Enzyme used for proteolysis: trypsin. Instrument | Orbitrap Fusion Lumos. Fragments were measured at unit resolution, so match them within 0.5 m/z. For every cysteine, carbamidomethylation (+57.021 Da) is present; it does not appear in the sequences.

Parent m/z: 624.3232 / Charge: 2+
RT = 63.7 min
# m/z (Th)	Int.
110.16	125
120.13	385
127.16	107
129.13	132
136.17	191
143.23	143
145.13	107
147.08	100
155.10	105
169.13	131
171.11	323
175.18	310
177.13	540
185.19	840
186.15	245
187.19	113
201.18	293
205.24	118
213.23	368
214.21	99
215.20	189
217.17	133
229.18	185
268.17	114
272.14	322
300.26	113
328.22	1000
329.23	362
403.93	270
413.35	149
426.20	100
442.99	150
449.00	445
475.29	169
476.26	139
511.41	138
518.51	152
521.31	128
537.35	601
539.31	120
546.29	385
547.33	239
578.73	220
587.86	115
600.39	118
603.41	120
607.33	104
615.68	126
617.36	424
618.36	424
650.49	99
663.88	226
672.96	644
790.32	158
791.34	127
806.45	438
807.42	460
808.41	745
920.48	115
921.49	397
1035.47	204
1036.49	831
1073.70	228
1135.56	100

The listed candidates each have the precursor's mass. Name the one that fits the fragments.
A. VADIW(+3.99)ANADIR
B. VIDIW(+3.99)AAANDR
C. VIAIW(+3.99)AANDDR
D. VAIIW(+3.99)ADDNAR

B, which is VIDIW(+3.99)AAANDR.

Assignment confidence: 90%
Matched peaks: y1 175.18; a2 185.19; b2 213.23; y2-H2O 272.14; a3 300.26; b3 328.22; a4 413.35; y4 475.29; y9++ 518.51; y5 546.29; a5 603.41; y6 617.36; y7 807.42; y8 920.48; y9 1035.47; b10 1073.70